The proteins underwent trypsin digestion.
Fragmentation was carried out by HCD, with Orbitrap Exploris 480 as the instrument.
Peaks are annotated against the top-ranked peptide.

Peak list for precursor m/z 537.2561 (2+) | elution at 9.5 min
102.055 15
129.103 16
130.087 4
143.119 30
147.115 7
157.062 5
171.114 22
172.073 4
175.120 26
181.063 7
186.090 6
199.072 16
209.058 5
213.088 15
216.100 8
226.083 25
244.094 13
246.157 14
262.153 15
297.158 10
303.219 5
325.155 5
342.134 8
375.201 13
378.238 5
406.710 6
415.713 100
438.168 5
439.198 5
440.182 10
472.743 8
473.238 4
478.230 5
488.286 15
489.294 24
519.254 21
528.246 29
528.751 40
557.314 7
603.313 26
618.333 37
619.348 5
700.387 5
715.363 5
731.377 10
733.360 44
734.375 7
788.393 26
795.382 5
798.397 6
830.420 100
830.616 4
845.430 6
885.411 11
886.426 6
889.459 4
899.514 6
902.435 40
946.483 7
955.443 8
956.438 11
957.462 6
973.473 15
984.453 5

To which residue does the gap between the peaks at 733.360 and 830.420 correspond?
Between the peaks lies a gap of 97.060, matching proline (P), for which the residue mass is 97.053.

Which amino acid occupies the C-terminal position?
R = arginine.

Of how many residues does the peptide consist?
Residue count: 8.

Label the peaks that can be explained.
- a1, 102.055
- y1, 175.120
- int(PD), 213.088
- a2, 216.100
- b2-18, 226.083
- b2, 244.094
- y2, 303.219
- int(PDE), 342.134
- y6-18^2+, 406.710
- y6^2+, 415.713
- b4-18, 438.168
- y3, 489.294
- precursor-18^2+, 528.246
- precursor-17^2+, 528.751
- y4, 618.333
- y5-18, 715.363
- y5, 733.360
- y6, 830.420

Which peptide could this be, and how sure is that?
ENPDEWKR
Estimated probability: 0.99

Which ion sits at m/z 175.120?
Ion: y1. m/z: 175.120. Corresponds to the last residue (R), charge 1+.

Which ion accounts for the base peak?
It is y6 at m/z 830.420: the last 6 residues (PDEWKR), charge 1+.